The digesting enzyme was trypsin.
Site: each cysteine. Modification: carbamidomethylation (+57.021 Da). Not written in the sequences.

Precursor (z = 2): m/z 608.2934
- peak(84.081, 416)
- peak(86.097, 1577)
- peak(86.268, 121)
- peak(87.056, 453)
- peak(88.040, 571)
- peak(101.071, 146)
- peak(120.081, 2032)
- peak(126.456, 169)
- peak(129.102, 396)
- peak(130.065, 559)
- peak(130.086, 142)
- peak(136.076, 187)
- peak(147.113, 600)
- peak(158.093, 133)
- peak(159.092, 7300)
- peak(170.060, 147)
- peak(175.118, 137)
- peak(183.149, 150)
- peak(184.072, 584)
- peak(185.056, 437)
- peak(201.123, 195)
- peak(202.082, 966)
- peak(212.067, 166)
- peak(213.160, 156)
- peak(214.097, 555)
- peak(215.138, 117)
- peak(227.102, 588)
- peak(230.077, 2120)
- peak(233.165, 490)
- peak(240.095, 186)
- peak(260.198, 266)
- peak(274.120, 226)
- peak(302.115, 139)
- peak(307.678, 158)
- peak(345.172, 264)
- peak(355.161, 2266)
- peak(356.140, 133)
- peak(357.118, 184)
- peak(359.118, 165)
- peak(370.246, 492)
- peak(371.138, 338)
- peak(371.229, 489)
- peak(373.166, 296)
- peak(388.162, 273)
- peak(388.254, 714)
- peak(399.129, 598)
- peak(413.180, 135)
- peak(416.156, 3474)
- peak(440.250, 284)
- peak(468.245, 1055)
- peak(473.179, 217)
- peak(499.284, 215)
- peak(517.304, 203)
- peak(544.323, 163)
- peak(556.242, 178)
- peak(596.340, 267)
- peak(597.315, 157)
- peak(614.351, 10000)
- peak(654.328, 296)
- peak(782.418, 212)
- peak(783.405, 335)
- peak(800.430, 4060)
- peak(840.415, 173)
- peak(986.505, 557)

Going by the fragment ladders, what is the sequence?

The neutral mass is 1214.572 Da for the 2+ precursor at m/z 608.2934.

y ladder (C-terminus first), start = water + proton (19.018):
y1 147.113: +128.095 = K
y2 260.198: +113.085 = L/I
y3 388.254: +128.056 = Q
y4 517.304: +129.050 = E
y5 614.351: +97.047 = P
y6 800.430: +186.079 = W
y7 986.505: +186.075 = W
Final y -> MH+: 229.07 = a gap that could be D + N

We read the b series from the N-terminus, starting from a proton (1.007):
b2 230.077: +229.070 = a gap that could be D + N
b3 416.156: +186.079 = W

Result: {229.070}WWPEQLK, incomplete where a mass is shown. Mass does not tell L from I, so L stands for either.

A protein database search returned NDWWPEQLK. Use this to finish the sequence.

229.070 Da is ND, whose residues add up to 229.070.
Total: 1214.572 Da calculated, 1214.572 Da from the precursor.

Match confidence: confident
Peak identities:
84.08: imm K-NH3
86.10: imm L/I
87.06: a1
88.04: imm D
101.07: imm Q
129.10: y1-H2O
130.09: y1-NH3
147.11: y1
159.09: imm W
202.08: a2
212.07: b2-H2O
227.10: internal PE
230.08: b2
260.20: y2
274.12: internal DW-CO
302.12: internal DW
307.68: y5 2+
345.17: internal WW-CO
355.16: internal PEQ
370.25: y3-H2O
371.23: y3-NH3
373.17: internal WW
388.16: a3
388.25: y3
399.13: b3-NH3
413.18: internal WPE
416.16: b3
468.25: internal PEQL
499.28: y4-H2O
517.30: y4
596.34: y5-H2O
614.35: y5
782.42: y6-H2O
783.41: y6-NH3
800.43: y6
986.51: y7